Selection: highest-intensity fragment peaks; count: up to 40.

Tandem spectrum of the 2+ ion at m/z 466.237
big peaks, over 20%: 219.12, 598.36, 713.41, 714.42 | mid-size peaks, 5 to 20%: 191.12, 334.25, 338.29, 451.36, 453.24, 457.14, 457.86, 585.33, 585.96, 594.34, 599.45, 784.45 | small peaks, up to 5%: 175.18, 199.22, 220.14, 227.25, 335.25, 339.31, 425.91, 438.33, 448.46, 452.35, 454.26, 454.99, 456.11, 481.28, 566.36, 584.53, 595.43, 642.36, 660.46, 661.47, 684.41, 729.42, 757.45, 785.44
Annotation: 175.18 y1 +R | 338.29 y2 +Y | 451.36 y3 +L | 598.36 y4 +F | 713.41 y5 +D | 784.45 y6 +A | 219.12 b2 +FA | 334.25 b3 +D | 481.28 b4 +F | 594.34 b5 +L | 757.45 b6 +Y | 191.12 a2 | 453.24 a4 | 729.42 a6 | 457.14 precursor-18^2 | 452.35 y3 13C | 595.43 b5 13C | 599.45 y4 13C | 714.42 y5 13C | 785.44 y6 13C
Interpretation: FADFLYR [firm]
PTMs: none
Molecular formula: C46H62N10O11
Calculated monoisotopic mass: 930.4600 Da
Bonds covered: 6 of 6
Observed mass: 930.459 Da

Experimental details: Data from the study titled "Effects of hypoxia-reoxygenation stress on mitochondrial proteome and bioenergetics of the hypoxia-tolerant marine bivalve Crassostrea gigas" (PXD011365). Sample origin: Magallana gigas. The enzyme used for digestion was trypsin. Fragment m/z values are accurate only to about 0.5.